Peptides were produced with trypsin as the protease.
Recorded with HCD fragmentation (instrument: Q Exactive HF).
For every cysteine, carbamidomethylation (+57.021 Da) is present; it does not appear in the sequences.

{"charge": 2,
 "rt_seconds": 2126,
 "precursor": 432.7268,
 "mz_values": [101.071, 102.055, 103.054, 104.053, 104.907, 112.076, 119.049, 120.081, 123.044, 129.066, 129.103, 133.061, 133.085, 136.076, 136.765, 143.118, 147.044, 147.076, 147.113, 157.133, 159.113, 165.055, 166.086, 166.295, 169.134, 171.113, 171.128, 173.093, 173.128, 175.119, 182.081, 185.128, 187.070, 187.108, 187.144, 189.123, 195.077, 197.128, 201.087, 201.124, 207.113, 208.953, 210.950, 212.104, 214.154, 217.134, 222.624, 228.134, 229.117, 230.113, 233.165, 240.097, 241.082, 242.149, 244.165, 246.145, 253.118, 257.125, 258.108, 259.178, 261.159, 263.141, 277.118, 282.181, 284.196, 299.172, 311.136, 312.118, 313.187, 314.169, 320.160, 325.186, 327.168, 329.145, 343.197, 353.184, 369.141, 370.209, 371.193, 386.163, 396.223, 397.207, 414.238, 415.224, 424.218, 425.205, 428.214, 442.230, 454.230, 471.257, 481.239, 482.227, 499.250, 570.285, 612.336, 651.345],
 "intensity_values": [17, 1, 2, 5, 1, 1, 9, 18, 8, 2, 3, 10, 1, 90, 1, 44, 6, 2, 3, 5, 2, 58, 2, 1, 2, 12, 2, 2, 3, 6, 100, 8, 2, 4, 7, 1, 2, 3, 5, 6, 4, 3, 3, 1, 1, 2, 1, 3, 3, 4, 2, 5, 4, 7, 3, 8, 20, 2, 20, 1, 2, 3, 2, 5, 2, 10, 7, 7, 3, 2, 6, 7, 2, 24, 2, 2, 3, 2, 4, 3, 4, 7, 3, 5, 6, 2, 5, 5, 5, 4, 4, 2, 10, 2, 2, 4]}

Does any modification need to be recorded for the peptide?
No, none.

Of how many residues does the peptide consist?
Residue count: 8.

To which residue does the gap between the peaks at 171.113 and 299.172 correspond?
Gap 128.059: glutamine (Q), residue mass 128.059.

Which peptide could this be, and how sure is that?
GIQEAIAY - very strong, 98%

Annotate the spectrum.
182.081 = y1, 253.118 = y2, 171.113 = b2, 299.172 = b3, 428.214 = b4, 499.250 = b5, 612.336 = b6, 481.239 = b5-18, 482.227 = b5-17, 143.118 = a2, 471.257 = a5, 424.218 = prec-17(2+), 157.133 = internal AI-28, 173.093 = internal EA-28, 185.128 = internal AI, 201.087 = internal EA, 214.154 = internal IQ-28, 230.113 = internal QE-28, 240.097 = internal QE-18, 242.149 = internal IQ, 258.108 = internal QE, 311.136 = internal QEA-18, 314.169 = internal EAI, 329.145 = internal QEA, 353.184 = internal IQE-18, 371.193 = internal IQE, 442.230 = internal IQEA, 101.071 = Imm-Q, 102.055 = Imm-E, 136.076 = Imm-Y

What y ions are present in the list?
y1 and y2.

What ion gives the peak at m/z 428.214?
Identity of m/z 428.214: b4 - the first 4 residues (GIQE), charge 1+.

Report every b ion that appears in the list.
b2, b3, b4, b5 and b6.

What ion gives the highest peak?
It is y1 at m/z 182.081: the last residue (Y), charge 1+.